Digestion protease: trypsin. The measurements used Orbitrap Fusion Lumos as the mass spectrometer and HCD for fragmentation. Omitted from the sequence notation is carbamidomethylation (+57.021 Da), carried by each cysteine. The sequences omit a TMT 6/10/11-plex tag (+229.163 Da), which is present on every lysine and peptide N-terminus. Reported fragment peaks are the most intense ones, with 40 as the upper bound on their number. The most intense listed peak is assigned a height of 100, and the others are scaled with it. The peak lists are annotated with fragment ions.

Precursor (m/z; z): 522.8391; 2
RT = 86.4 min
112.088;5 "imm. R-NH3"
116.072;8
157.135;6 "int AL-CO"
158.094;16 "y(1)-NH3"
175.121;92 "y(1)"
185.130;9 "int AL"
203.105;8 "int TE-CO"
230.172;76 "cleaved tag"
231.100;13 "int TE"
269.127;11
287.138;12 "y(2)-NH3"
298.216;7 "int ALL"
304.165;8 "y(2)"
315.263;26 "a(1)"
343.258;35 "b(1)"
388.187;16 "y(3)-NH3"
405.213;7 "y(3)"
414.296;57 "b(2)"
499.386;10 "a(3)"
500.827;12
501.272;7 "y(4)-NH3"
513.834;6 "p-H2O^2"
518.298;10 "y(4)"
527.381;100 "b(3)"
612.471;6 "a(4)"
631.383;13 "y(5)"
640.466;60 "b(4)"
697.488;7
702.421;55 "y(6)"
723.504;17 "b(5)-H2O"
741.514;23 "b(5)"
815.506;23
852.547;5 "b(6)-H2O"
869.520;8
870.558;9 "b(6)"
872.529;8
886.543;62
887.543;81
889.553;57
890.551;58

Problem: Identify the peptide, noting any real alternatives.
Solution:
1. IALLTER (prob. 99%)

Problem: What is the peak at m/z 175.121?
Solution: m/z: 175.121 | Ion: y(1) | Description: the last residue (R), charge 1+

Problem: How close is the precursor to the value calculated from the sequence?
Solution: The m/z calculates to 522.8344, so the error is +9.0 ppm.

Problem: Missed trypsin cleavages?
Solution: Missed sites: 0.

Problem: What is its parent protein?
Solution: Small ribosomal subunit protein uS15 (rpsO, Q24UJ1), residues 28 to 34.